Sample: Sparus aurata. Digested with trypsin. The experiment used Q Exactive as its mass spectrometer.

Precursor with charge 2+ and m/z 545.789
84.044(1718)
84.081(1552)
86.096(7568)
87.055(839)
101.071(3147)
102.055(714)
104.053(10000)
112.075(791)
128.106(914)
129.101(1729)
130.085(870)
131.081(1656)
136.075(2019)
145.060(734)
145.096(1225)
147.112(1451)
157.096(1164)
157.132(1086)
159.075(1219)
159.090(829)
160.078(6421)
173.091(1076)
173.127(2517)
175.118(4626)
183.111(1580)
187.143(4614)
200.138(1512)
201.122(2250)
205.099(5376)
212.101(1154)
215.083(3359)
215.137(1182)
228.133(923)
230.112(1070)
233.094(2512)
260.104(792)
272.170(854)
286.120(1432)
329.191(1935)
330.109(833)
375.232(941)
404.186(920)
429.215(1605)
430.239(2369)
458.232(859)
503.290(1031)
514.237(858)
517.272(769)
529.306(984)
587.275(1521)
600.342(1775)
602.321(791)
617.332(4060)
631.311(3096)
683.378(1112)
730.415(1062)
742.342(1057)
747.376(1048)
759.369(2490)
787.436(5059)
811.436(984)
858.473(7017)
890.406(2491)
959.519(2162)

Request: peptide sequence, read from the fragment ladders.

Precursor (2+) at m/z 545.789: neutral mass 1089.563 Da.

y series from the C-terminal end, starting value H2O + H+ (19.018):
y1 175.118: +156.100 = R
y3 375.232: +200.114 = tentatively L/I + S, or T + V, order unknown
y4 503.290: +128.058 = Q
y5 617.332: +114.042 = N
y6 730.415: +113.083 = L/I
y7 787.436: +57.021 = G
y8 858.473: +71.037 = A
y9 959.519: +101.046 = T
Gap between the last y ion and the whole peptide (MH+): 131.05 = M

Result: MTAGLNQ[200.114]R, incomplete where a mass is shown. Read L as L or I.

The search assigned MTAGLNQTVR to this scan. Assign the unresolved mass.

- TV: calculated 200.116, observed 200.114
Its calculated mass is 1089.560 Da, and the precursor gives 1089.563.

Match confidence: 99%
Peak annotations:
84.04 → imm Q-NH3
86.10 → imm L/I
87.06 → imm N
101.07 → imm Q
104.05 → imm M
145.10 → int. TA-CO
173.09 → int. TA
175.12 → y1+
200.14 → int. LN-CO
205.10 → a2+
212.10 → int. QT-H2O
215.08 → b2-H2O+
228.13 → int. LN
230.11 → int. QT
233.09 → b2+
286.12 → b3-H2O+
375.23 → y3+
503.29 → y4+
617.33 → y5+
730.42 → y6+
787.44 → y7+
858.47 → y8+
959.52 → y9+
Probable co-eluting peptide: VTMQNLNDR, 2+, precursor 545.77. Ions: b2+ 201.12, y3+ 404.19, y4+ 517.27, y5+ 631.31, y6+ 759.37, y7+ 890.41